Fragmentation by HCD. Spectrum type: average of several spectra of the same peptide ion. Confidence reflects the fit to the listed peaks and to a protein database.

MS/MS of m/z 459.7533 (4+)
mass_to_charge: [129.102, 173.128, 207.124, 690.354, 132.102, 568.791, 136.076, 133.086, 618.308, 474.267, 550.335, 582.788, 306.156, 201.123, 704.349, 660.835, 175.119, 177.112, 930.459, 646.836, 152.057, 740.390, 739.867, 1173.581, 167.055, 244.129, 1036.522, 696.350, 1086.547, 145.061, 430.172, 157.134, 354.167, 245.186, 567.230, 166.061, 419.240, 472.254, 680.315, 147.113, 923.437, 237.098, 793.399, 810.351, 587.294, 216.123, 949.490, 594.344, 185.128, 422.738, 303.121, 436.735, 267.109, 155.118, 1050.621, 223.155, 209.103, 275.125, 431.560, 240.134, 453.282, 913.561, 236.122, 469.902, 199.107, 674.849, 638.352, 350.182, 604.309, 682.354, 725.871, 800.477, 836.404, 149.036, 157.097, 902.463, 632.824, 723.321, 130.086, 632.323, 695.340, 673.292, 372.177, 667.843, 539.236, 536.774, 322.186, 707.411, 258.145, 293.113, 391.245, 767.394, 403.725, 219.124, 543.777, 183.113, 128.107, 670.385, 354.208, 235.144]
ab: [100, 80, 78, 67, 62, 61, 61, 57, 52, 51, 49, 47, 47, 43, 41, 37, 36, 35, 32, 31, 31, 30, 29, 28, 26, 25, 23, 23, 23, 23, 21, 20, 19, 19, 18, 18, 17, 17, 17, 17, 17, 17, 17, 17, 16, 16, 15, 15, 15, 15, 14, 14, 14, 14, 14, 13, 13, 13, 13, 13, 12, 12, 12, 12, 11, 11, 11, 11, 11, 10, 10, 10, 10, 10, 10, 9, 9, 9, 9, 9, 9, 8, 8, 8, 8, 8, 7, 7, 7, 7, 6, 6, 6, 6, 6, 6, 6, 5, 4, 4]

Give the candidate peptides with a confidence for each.
LSGVYEHHILHPHALL, probability 0.98

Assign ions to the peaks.
132.102 → y1+
245.186 → y2+
453.282 → y4+
550.335 → y5+
800.477 → y7+
913.561 → y8+
1050.621 → y9+
594.344 → y10++
740.390 → y12++
201.123 → b2+
258.145 → b3+
923.437 → b8+
1036.522 → b9+
183.113 → b2-H2O+
240.134 → b3-H2O+
173.128 → a2+
244.129 → int SGV
306.156 → int PHA
322.186 → int HAL
372.177 → int HPH
419.240 → int PHAL
430.172 → int YEH
567.230 → int YEHH
136.076 → imm(Y)

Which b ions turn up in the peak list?
b2, b3, b8 and b9.

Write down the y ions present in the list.
y1, y2, y4, y5, y7, y8, y9, y10 and y12.